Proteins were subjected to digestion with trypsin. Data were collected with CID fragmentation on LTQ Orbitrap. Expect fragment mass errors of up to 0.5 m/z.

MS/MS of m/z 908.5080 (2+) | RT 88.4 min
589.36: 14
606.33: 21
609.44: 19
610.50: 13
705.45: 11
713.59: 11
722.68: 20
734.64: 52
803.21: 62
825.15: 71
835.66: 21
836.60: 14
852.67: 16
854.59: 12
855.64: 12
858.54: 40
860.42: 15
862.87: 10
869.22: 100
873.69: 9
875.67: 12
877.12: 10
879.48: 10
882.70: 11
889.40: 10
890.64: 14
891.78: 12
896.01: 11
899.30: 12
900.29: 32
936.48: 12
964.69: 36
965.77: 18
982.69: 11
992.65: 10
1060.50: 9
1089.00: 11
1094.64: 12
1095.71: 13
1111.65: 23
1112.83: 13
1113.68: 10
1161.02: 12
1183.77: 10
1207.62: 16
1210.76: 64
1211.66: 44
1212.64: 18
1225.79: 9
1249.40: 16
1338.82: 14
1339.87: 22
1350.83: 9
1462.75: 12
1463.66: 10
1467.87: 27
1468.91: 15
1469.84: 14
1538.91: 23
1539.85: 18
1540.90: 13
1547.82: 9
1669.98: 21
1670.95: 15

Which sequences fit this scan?
#1 RLPLEILEFVQEAMK (very high)

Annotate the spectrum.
[(589.36, "y5-NH3"), (606.33, "y5"), (609.44, "b5"), (705.45, "y6 or b6-NH3"), (734.64, "b12++"), (835.66, "b7 or b14++"), (964.69, "b8"), (965.77, "b8 M+1"), (1094.64, "y9"), (1111.65, "b9"), (1112.83, "b9 M+1"), (1207.62, "y10"), (1210.76, "b10"), (1211.66, "b10 M+1"), (1338.82, "b11"), (1467.87, "b12"), (1468.91, "b12 M+1"), (1538.91, "b13"), (1539.85, "b13 M+1"), (1669.98, "b14"), (1670.95, "b14 M+1")]

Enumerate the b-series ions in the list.
b5, b8, b9, b10, b11, b12, b13 and b14.

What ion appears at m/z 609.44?
m/z 609.44 is b5: the first 5 residues (RLPLE), charge 1+.